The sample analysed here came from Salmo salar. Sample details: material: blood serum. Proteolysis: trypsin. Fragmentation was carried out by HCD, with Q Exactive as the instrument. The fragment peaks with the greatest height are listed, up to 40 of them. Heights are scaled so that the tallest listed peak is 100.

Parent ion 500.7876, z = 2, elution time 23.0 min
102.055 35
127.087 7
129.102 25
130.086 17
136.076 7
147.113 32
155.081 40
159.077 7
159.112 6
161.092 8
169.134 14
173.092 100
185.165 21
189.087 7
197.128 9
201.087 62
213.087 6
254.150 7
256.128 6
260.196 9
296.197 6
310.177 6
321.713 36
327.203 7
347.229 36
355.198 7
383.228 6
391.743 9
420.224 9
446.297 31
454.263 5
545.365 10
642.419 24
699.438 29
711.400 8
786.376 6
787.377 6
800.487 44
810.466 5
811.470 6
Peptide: AETGPVVSLK (very high)
Modified residues: none
Chemical formula: C44H77N11O15
Theoretical neutral mass: 999.5601 Da
Error: +0.6 ppm
Cleavages seen: 8 of 9
Neutral mass: 999.561 Da
Termini: one end was not made by the enzyme
Order taken from the database: A1-E2
Assignments:
102.055 35 Imm-E
127.087 7 int(GP-CO)
129.102 25 y1-H2O
130.086 17 y1-NH3
136.076 7 none
147.113 32 y1
155.081 40 int(GP)
159.077 7 int(TG)
159.112 6 none
161.092 8 none
169.134 14 int(PV-CO)
173.092 100 a2
185.165 21 none
189.087 7 none
197.128 9 int(PV)
201.087 62 b2
213.087 6 none
254.150 7 int(GPV)
256.128 6 int(TGP)
260.196 9 y2
296.197 6 int(PVV)
310.177 6 none
321.713 36 y6++
327.203 7 none
347.229 36 y3
355.198 7 int(TGPV)
383.228 6 int(PVVS)
391.743 9 y8-H2O++
420.224 9 none
446.297 31 y4
454.263 5 none
545.365 10 y5
642.419 24 y6
699.438 29 y7
711.400 8 none
786.376 6 none
787.377 6 none
800.487 44 y8
810.466 5 none
811.470 6 none